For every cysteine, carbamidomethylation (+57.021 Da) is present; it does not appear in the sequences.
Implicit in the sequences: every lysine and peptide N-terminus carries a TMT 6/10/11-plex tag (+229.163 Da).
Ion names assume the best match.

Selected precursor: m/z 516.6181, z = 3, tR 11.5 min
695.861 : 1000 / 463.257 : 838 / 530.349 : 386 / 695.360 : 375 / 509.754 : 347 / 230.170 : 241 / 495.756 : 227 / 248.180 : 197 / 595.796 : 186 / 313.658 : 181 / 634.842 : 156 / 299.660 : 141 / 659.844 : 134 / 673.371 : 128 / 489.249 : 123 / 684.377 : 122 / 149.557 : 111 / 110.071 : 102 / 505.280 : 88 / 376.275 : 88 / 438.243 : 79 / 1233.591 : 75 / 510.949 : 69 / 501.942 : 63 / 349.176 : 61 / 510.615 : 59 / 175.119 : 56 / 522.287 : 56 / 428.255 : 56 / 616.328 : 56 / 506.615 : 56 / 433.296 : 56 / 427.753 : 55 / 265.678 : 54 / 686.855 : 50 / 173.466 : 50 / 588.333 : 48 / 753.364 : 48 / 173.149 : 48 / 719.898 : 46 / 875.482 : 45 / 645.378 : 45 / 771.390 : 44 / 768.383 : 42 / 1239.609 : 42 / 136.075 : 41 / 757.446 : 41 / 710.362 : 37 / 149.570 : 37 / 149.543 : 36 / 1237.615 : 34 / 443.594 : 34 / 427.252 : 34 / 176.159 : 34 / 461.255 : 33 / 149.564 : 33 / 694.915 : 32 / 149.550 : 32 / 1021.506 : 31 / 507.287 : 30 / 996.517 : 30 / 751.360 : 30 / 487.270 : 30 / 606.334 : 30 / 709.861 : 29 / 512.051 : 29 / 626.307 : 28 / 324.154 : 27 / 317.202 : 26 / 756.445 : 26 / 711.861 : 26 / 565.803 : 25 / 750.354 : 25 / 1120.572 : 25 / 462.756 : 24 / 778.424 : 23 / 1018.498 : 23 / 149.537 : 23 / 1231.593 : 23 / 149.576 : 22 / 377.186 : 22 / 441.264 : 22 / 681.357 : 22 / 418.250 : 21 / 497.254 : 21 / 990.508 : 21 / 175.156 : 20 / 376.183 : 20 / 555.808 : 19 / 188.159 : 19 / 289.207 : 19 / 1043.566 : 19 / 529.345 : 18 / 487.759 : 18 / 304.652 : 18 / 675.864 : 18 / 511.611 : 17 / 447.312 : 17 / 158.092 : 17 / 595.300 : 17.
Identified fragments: 376.275 y1 +K | 433.296 y2 +G | 530.349 y3 +P | 265.678 y3²⁺ | 778.424 y5 +PE[+21.9819] | 875.482 y6 +P | 438.243 y6²⁺ | 1043.566 y8 +PA | 522.287 y8²⁺ | 565.803 y9²⁺ +S | 616.328 y10²⁺ +T | 317.202 b1 +S | 418.250 b2 +T | 505.280 b3 +S | 673.371 b5 +PA | 1018.498 b8 +PPE[+21.9819] | 487.270 b3-H2O | 289.207 a1 | 645.378 a5 | 990.508 a8 | 510.615 parent-H2O³⁺ | 230.170 tag ion | 510.949 parent-H2O³⁺ isotope
ID: STSPAPPEPGK and a sodium ion in place of a proton (+21.982 Da), position not fixed by the fragments, 0.90
Species: Chaetomium thermophilum

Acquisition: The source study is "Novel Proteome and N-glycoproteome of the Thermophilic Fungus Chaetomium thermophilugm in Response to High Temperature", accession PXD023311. The sample originates from Thermochaetoides thermophila. The digesting enzyme was trypsin. Precursors were fragmented using HCD; instrument: Q Exactive Plus.